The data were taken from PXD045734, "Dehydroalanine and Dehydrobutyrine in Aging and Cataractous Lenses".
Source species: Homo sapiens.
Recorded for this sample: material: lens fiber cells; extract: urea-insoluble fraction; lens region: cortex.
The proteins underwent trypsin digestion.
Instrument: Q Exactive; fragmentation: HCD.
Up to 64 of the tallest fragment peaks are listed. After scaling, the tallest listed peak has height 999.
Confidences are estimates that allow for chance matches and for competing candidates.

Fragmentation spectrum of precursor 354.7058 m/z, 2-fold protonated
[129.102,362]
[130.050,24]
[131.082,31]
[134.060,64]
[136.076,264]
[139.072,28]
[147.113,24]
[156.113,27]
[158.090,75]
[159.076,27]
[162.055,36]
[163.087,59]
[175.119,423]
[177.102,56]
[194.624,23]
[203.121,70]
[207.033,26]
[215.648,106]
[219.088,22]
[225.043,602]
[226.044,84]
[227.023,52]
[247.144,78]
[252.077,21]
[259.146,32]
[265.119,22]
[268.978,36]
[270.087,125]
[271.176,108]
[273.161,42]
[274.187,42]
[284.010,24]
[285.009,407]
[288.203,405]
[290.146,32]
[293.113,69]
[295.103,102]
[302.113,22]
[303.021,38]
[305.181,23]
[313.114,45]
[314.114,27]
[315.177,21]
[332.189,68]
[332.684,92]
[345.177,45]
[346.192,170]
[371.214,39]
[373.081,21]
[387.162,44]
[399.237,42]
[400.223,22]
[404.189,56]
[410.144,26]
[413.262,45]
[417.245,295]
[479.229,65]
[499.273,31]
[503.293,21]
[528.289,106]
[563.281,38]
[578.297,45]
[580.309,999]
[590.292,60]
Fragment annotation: none made
Candidate: no reliable match